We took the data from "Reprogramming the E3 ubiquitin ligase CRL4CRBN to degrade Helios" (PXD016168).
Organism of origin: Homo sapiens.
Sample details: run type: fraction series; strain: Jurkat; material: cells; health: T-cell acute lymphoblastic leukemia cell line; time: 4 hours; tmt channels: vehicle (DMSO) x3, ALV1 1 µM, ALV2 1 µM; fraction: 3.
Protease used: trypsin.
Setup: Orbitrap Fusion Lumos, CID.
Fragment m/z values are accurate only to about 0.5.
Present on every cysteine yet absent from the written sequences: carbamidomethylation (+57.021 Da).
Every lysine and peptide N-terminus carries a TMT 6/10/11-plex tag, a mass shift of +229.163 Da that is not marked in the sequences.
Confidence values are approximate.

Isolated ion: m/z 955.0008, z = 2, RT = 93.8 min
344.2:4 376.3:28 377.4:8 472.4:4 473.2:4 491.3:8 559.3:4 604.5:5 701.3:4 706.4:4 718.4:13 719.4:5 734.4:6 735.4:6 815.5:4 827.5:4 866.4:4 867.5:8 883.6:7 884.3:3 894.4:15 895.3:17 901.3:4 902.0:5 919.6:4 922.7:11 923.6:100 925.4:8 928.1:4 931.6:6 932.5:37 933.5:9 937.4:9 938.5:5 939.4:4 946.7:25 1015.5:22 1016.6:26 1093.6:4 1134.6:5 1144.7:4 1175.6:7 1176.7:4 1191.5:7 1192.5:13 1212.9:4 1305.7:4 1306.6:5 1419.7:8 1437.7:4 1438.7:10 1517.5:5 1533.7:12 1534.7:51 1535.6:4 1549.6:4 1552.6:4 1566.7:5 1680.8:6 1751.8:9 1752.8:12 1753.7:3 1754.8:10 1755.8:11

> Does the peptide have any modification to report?
No.

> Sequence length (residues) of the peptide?
Residue count: 13.

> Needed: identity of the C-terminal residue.
It is lysine (K).

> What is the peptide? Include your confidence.
NEMGGMQQVTDLK
Chance of being right: 98%
Not ruled out: none

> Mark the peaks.
344.2 [b1] | 376.3 [y1] | 377.4 [y1 13C] | 472.4 [y2-NH3] | 701.3 [b5-NH3] | 718.4 [b5] | 719.4 [b5 13C] | 932.5 [y6] | 933.5 [y6 13C] | 1419.7 [y11-NH3] | 1533.7 [b12]

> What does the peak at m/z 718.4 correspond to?
Peak at m/z 718.4, assigned b5: the first 5 residues (NEMGG), charge 1+.

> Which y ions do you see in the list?
y1 and y6.

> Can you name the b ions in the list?
b1, b5 and b12.

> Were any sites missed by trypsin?
No missed cleavages.